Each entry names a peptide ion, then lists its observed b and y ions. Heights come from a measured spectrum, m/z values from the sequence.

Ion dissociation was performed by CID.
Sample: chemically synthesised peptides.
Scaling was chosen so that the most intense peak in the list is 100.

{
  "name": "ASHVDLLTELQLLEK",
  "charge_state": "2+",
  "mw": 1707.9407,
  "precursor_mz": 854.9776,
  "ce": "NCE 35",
  "peak_mz": [276.1554, 296.1353, 389.2395, 395.2037, 419.2269, 436.7580, 487.2819, 502.3235, 510.2307, 543.8239, 600.3659, 604.3195, 623.3148, 630.3821, 707.4136, 717.4036, 736.3988, 743.4662, 775.9431, 781.9249, 819.4590, 837.4465, 872.5088, 966.4891, 973.5565, 1079.5731, 1086.6405, 1199.7246, 1207.6317, 1314.7515, 1320.7158, 1413.8199, 1433.7998, 1550.8788, 1562.8424],
  "height": [4, 15, 9, 17, 1, 1, 1, 17, 17, 1, 1, 3, 39, 17, 1, 2, 58, 35, 94, 2, 14, 42, 27, 22, 100, 23, 69, 29, 19, 88, 20, 28, 16, 1, 8],
  "assignment": ["y2+", "b3+", "y3+", "b4+", "b8++", "y7++", "y8++", "y4+", "b5+", "y9++", "y10++", "b11++", "b6+", "y5+", "y12++", "b13++", "b7+", "y6+", "y13++", "b14++", "y14++", "b8+", "y7+", "b9+", "y8+", "b10+", "y9+", "y10+", "b11+", "y11+", "b12+", "y12+", "b13+", "y13+", "b14+"]
}

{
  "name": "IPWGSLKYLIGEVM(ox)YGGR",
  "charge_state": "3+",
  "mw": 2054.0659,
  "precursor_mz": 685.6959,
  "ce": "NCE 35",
  "peak_mz": [211.1441, 232.1404, 289.1619, 300.1339, 349.6682, 397.2234, 414.1895, 442.7002, 452.2252, 454.2449, 473.2633, 499.2422, 529.8053, 541.2769, 555.7842, 586.3474, 599.2606, 614.8581, 637.3159, 654.3610, 679.3793, 698.3290, 701.3634, 728.9136, 757.9054, 782.4559, 801.4214, 802.4313, 827.3716, 829.9322, 884.3931, 912.4737, 922.9718, 940.9844, 945.5193, 971.4982, 997.4772, 1058.6033, 1110.5612, 1171.6874, 1228.7089, 1273.6245, 1357.7515, 1456.8198],
  "height": [4, 2, 9, 4, 12, 8, 1, 11, 29, 4, 10, 19, 17, 10, 4, 26, 47, 11, 6, 11, 2, 25, 5, 19, 7, 12, 9, 9, 20, 42, 100, 4, 100, 1, 8, 20, 21, 22, 3, 9, 2, 2, 3, 1],
  "assignment": ["b2+", "y2+", "y3+", "y5++", "y6++", "b3+", "y7++", "y8++", "y4+", "b4+", "b8++", "y9++", "b9++", "b5+", "y10++", "b10++", "y5+", "b11++", "y11++", "b6+", "b12++", "y6+", "y12++", "b13++", "y13++", "b7+", "y14++", "b14++", "y7+", "y15++", "y8+", "b16++", "y16++", "b17++", "b8+", "y17++", "y9+", "b9+", "y10+", "b10+", "b11+", "y11+", "b12+", "b13+"]
}

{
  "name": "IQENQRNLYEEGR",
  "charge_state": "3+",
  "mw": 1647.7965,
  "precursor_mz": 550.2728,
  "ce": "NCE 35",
  "peak_mz": [175.1190, 181.0951, 232.1404, 242.1499, 327.1481, 361.1830, 371.1925, 383.6901, 385.2012, 440.7116, 442.2227, 485.2354, 490.2256, 498.7647, 518.7621, 580.2964, 582.7914, 613.2940, 639.8129, 644.8177, 653.2889, 704.3342, 709.3389, 766.3730, 768.3635, 769.3951, 880.4159, 883.4380, 996.5221, 1159.5854],
  "height": [1, 1, 2, 11, 1, 4, 3, 2, 1, 1, 7, 9, 15, 8, 10, 2, 4, 1, 13, 4, 21, 100, 2, 2, 19, 3, 2, 2, 1, 1],
  "assignment": ["y1+", "y3++", "y2+", "b2+", "y5++", "y3+", "b3+", "y6++", "b6++", "y7++", "b7++", "b4+", "y4+", "b8++", "y8++", "b9++", "y9++", "b5+", "y10++", "b10++", "y5+", "y11++", "b11++", "y6+", "y12++", "b6+", "y7+", "b7+", "b8+", "b9+"]
}

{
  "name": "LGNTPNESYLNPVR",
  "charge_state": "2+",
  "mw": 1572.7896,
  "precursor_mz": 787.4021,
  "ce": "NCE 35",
  "peak_mz": [274.1874, 285.1557, 371.2401, 386.2034, 424.7349, 483.2562, 485.2831, 546.2776, 594.8040, 597.2991, 598.3671, 645.3279, 702.3493, 726.3417, 761.4304, 848.4625, 976.4371, 977.5051, 1091.5480, 1188.6007, 1203.5641, 1289.6484, 1300.6168, 1460.7129],
  "height": [15, 22, 64, 90, 3, 31, 97, 21, 20, 8, 46, 88, 36, 100, 85, 22, 4, 26, 28, 54, 16, 4, 16, 3],
  "assignment": ["y2+", "b3+", "y3+", "b4+", "y7++", "b5+", "y4+", "y9++", "y10++", "b6+", "y5+", "y11++", "y12++", "b7+", "y6+", "y7+", "b9+", "y8+", "y9+", "y10+", "b11+", "y11+", "b12+", "y13+"]
}

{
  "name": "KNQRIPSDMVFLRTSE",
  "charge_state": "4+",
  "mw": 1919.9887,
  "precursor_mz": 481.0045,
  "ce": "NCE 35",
  "peak_mz": [148.0604, 176.4398, 186.1055, 214.1345, 235.0925, 243.1452, 246.4854, 264.1561, 275.4961, 303.1663, 320.6981, 336.1401, 357.5186, 369.2245, 371.2037, 376.7005, 390.5414, 412.7405, 426.2347, 439.5642, 470.2540, 491.7549, 492.2412, 527.3049, 535.7742, 549.2684, 562.9751, 585.3084, 591.9858, 592.7844, 598.3052, 605.3253, 640.3889, 641.3108, 658.8427, 715.3846, 737.4417, 752.3937, 793.4352, 824.4737, 851.4622, 1070.5411, 1097.5295],
  "height": [4, 1, 1, 1, 1, 1, 1, 1, 1, 4, 1, 3, 2, 1, 1, 32, 9, 1, 4, 10, 10, 1, 14, 2, 58, 1, 9, 100, 39, 40, 2, 22, 1, 1, 31, 1, 1, 31, 1, 1, 1, 1, 1],
  "assignment": ["y1+", "b4+++", "b3++", "b5+++", "y2+", "b2+", "b6+++", "b4++", "b7+++", "y5++", "b5++", "y3+", "b9+++", "b6++", "b3+", "y6++", "b10+++", "b7++", "y7++", "b11+++", "b8++", "y8++", "y4+", "b4+", "b9++", "y9++", "b14+++", "b10++", "b15+++", "y10++", "y15+++", "y5+", "b5+", "y11++", "b11++", "b12++", "b6+", "y6+", "b13++", "b7+", "y7+", "b9+", "y9+"]
}

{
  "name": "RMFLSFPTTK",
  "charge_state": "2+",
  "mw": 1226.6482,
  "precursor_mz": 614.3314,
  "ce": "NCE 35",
  "peak_mz": [248.1605, 288.1489, 297.1683, 318.1703, 349.2082, 391.7045, 397.2263, 435.2173, 440.2309, 446.2609, 470.7606, 490.7548, 536.2808, 541.2786, 548.3013, 593.3293, 635.3334, 680.3614, 782.4018, 793.4454, 879.4545, 940.5139, 980.5023, 1071.5543, 1081.5499],
  "height": [11, 1, 1, 1, 4, 1, 1, 3, 2, 30, 2, 2, 2, 5, 12, 18, 16, 6, 100, 3, 4, 4, 32, 6, 22],
  "assignment": ["y2+", "b2+", "y5++", "b5++", "y3+", "b6++", "y7++", "b3+", "b7++", "y4+", "y8++", "b8++", "y9++", "b9++", "b4+", "y5+", "b5+", "y6+", "b6+", "y7+", "b7+", "y8+", "b8+", "y9+", "b9+"]
}

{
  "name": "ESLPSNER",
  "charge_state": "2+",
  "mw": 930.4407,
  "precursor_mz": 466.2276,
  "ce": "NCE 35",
  "peak_mz": [175.1190, 217.0819, 253.1219, 301.6483, 304.1616, 330.1660, 358.1903, 401.7063, 418.2045, 427.2187, 505.2365, 514.2507, 602.2892, 628.2937, 715.3734, 757.3363, 802.4053],
  "height": [2, 1, 1, 100, 4, 6, 10, 1, 4, 1, 10, 1, 67, 1, 3, 1, 1],
  "assignment": ["y1+", "b2+", "y4++", "y5++", "y2+", "b3+", "y6++", "y7++", "y3+", "b4+", "y4+", "b5+", "y5+", "b6+", "y6+", "b7+", "y7+"]
}

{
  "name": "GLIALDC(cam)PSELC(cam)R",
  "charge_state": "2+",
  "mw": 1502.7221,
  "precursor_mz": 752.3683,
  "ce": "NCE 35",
  "peak_mz": [284.1969, 335.1496, 355.2340, 381.1842, 448.2337, 461.1995, 468.3181, 518.7130, 575.2550, 577.2762, 583.3450, 610.7736, 664.3083, 667.3156, 723.8576, 743.3756, 761.3610, 840.4284, 921.3917, 927.4604, 1036.4187, 1056.5031, 1149.5027, 1169.5870, 1220.5398, 1329.6177, 1333.6239],
  "height": [13, 15, 23, 1, 28, 3, 25, 2, 5, 9, 25, 29, 7, 31, 5, 87, 80, 3, 76, 6, 100, 17, 39, 15, 27, 9, 1],
  "assignment": ["b3+", "y2+", "b4+", "y6++", "y3+", "y7++", "b5+", "y8++", "y9++", "y4+", "b6+", "y10++", "y5+", "y11++", "y12++", "b7+", "y6+", "b8+", "y7+", "b9+", "y8+", "b10+", "y9+", "b11+", "y10+", "b12+", "y11+"]
}

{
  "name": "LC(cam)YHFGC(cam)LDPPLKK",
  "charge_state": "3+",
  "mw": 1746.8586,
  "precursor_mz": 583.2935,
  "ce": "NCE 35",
  "peak_mz": [243.1759, 274.1220, 275.2078, 287.6258, 291.7023, 349.2158, 361.1600, 388.2918, 405.7578, 437.1853, 469.6860, 485.3446, 514.2839, 526.2280, 574.2442, 583.7415, 632.2679, 656.3475, 680.7943, 697.4243, 721.3126, 737.8792, 778.3341, 801.3838, 810.5084, 817.8945, 938.3647, 970.5390, 1027.5604, 1051.4489, 1166.4757, 1174.6289, 1263.5286, 1311.6877, 1360.5813, 1473.6654, 1474.7511],
  "height": [2, 17, 4, 1, 82, 3, 1, 3, 2, 14, 9, 21, 5, 7, 23, 1, 1, 11, 2, 13, 5, 100, 5, 3, 10, 29, 11, 1, 1, 4, 41, 1, 1, 1, 1, 1, 1],
  "assignment": ["y4++", "b2+", "y2+", "b4++", "y5++", "y6++", "b5++", "y3+", "y7++", "b3+", "b7++", "y4+", "y9++", "b8++", "b4+", "b9++", "b10++", "y11++", "b11++", "y6+", "b5+", "y12++", "b6+", "b13++", "y7+", "y13++", "b7+", "y8+", "y9+", "b8+", "b9+", "y10+", "b10+", "y11+", "b11+", "b12+", "y12+"]
}

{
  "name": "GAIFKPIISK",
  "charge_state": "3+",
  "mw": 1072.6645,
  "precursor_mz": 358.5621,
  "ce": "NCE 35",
  "peak_mz": [129.0659, 147.1128, 174.1181, 234.1448, 242.1499, 259.1603, 279.1865, 307.6867, 343.2340, 347.2289, 364.2287, 389.2183, 416.7682, 420.7707, 460.3130, 464.2867, 473.3102, 508.8288, 517.3133, 557.3657, 614.3661, 685.4607, 727.4501, 832.5291],
  "height": [7, 1, 1, 1, 4, 1, 1, 1, 2, 3, 1, 1, 31, 1, 1, 1, 100, 1, 1, 2, 1, 1, 1, 1],
  "assignment": ["b2+", "y1+", "y3++", "y2+", "b3+", "b5++", "y5++", "b6++", "y6++", "y3+", "b7++", "b4+", "y7++", "b8++", "y4+", "b9++", "y8++", "y9++", "b5+", "y5+", "b6+", "y6+", "b7+", "y7+"]
}

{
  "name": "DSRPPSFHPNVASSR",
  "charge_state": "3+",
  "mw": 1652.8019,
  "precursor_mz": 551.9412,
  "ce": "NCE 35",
  "peak_mz": [175.0951, 175.1190, 180.0873, 203.0663, 260.1479, 262.1510, 277.1401, 317.1694, 320.6561, 349.1830, 359.1674, 365.6957, 420.2201, 434.2252, 456.2201, 462.7198, 507.7594, 511.2462, 519.2885, 553.2729, 568.2676, 599.8018, 617.8018, 633.3315, 640.3049, 648.3282, 653.3204, 696.8364, 726.3787, 730.3842, 740.3524, 787.3734, 867.4431, 924.4323, 1014.5115, 1021.4850, 1101.5436, 1198.5963, 1234.5963, 1305.6334],
  "height": [3, 3, 1, 1, 1, 2, 1, 1, 1, 11, 8, 75, 25, 6, 3, 31, 18, 5, 29, 1, 10, 4, 9, 21, 5, 27, 7, 4, 1, 100, 2, 34, 1, 47, 1, 1, 1, 1, 1, 1],
  "assignment": ["y3++", "y1+", "b3++", "b2+", "y5++", "y2+", "b5++", "y6++", "b6++", "y3+", "b3+", "y7++", "y4+", "y8++", "b4+", "b8++", "y9++", "b9++", "y5+", "b5+", "b10++", "y11++", "b11++", "y6+", "b6+", "y12++", "b12++", "b13++", "y13++", "y7+", "b14++", "b7+", "y8+", "b8+", "y9+", "b9+", "y10+", "y11+", "b11+", "b12+"]
}

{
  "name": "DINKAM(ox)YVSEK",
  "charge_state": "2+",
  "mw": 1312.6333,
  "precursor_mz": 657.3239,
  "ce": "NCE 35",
  "peak_mz": [229.1183, 276.1554, 343.1612, 345.1680, 363.1874, 422.1995, 426.6996, 462.2558, 471.2562, 476.2339, 519.7499, 542.2933, 543.2684, 584.2712, 599.8105, 689.3287, 772.3546, 843.3917, 852.3920, 951.4604, 971.4866, 1038.4924, 1085.5295, 1167.5350, 1198.6136],
  "height": [6, 4, 9, 3, 33, 1, 1, 12, 7, 1, 1, 10, 100, 1, 25, 8, 28, 89, 6, 18, 22, 5, 19, 10, 1],
  "assignment": ["b2+", "y2+", "b3+", "b6++", "y3+", "y7++", "b7++", "y4+", "b4+", "b8++", "b9++", "b5+", "y9++", "b10++", "y10++", "b6+", "y6+", "y7+", "b7+", "b8+", "y8+", "b9+", "y9+", "b10+", "y10+"]
}

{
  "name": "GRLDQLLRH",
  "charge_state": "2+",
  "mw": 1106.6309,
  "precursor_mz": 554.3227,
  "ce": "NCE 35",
  "peak_mz": [156.0768, 214.1299, 312.1779, 327.2139, 342.1954, 391.2194, 425.2619, 442.2408, 447.7614, 476.7880, 525.8120, 538.3460, 570.2994, 666.4045, 683.3835, 781.4315, 796.4676, 894.5156, 952.5687],
  "height": [5, 4, 6, 2, 2, 3, 9, 93, 4, 100, 17, 12, 3, 61, 6, 5, 23, 8, 71],
  "assignment": ["y1+", "b2+", "y2+", "b3+", "b6++", "y6++", "y3+", "b4+", "y7++", "b8++", "y8++", "y4+", "b5+", "y5+", "b6+", "y6+", "b7+", "y7+", "b8+"]
}

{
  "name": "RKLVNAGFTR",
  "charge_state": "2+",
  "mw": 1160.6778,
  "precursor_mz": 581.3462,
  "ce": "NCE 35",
  "peak_mz": [175.1190, 276.1505, 276.1666, 285.2033, 306.2030, 333.1719, 370.2323, 398.2874, 423.2350, 439.2481, 443.7665, 480.2565, 494.2903, 497.3558, 503.2956, 551.2936, 611.3987, 665.3365, 682.4359, 739.4573, 764.4050, 877.4890, 886.5258, 987.5734, 1005.5840],
  "height": [18, 4, 4, 5, 2, 2, 3, 7, 5, 2, 8, 45, 13, 14, 37, 58, 17, 30, 11, 18, 33, 65, 32, 33, 100],
  "assignment": ["y1+", "y5++", "y2+", "b2+", "b5++", "y6++", "b7++", "b3+", "y3+", "y8++", "b8++", "y4+", "b9++", "b4+", "y9++", "y5+", "b5+", "y6+", "b6+", "b7+", "y7+", "y8+", "b8+", "b9+", "y9+"]
}